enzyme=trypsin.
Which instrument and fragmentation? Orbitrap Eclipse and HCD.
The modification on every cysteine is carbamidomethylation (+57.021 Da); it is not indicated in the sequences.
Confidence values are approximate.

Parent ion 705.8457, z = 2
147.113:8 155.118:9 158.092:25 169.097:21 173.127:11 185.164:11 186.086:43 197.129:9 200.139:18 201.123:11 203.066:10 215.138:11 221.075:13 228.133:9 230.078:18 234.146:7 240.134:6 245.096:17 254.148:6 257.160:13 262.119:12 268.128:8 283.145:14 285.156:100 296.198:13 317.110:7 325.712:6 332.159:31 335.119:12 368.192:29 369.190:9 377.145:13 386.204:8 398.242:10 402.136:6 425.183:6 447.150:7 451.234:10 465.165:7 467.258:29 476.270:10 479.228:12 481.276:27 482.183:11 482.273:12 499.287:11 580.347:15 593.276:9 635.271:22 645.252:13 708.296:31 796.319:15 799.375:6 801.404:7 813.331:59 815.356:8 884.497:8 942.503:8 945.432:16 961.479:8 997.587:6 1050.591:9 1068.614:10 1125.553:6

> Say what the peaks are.
- 285.156: b3
- 813.331: y7
- 186.086: b2
- 332.159: int(PAY)
- 708.296: int(PAYFND)
- 481.276: b5-H2O
- 158.092: a2
- 169.097: int(PA)
- 230.078: int(ND)
- 580.347: b6-H2O
- 796.319: y7-NH3
- 377.145: int(FND)
- 645.252: y5
- 221.075: y2
- 257.160: a3
- 479.228: int(PAYF)
- 335.119: y3
- 262.119: int(FN)
- 215.138: int(IT)
- 201.123: int(TV)
- 482.183: y4
- 173.127: int(TV-CO)
- 499.287: b5
- 398.242: b4
- 203.066: y2-H2O
- 197.129: int(VP)
- 268.128: b3-NH3
- 465.165: y4-NH3
- 317.110: y3-H2O
- 425.183: int(YFN)

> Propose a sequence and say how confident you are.
NAVITVPAYFNDS - 99%

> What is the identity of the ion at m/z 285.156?
mz=285.156; ion=b3; description=the first 3 residues (NAV), charge 1+